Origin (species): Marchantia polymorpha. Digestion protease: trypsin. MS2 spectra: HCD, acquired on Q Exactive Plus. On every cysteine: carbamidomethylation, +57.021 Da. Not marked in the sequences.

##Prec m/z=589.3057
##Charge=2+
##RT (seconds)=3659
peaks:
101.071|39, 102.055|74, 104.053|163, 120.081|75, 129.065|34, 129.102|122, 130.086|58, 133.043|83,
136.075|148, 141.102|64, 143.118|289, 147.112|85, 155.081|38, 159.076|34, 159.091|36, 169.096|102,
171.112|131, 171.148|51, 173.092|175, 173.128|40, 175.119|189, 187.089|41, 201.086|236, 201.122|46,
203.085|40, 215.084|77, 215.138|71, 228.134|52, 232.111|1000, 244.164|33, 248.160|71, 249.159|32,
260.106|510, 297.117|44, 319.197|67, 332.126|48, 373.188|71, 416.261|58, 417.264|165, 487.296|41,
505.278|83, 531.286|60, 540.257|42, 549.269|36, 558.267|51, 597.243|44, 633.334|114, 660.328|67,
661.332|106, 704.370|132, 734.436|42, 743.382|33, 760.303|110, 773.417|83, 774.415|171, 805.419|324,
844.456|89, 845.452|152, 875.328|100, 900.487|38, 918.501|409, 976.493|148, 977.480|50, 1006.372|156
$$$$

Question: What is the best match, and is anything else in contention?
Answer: CVITAGAWATK
Reliability: high, 99%

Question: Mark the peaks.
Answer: 147.112: y1 +K; 248.160: y2 +T; 319.197: y3 +A; 505.278: y4 +W; 633.334: y6 +GA; 704.370: y7 +A; 805.419: y8 +T; 918.501: y9 +I; 260.106: b2 +CV; 373.188: b3 +I; 129.102: y1-H2O; 130.086: y1-NH3; 900.487: y9-H2O; 133.043: a1; 232.111: a2; 101.071: internal AG-CO; 129.065: internal AG; 155.081: internal TA-H2O; 173.092: internal TA; 215.138: internal IT; 159.091: immonium W

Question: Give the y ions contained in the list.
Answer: y1, y2, y3, y4, y6, y7, y8 and y9.

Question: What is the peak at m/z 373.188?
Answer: m/z 373.188: b3, the first 3 residues (CVI), charge 1+.

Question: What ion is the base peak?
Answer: m/z 232.111 represents a2, namely the first 2 residues (CV), charge 1+, minus CO.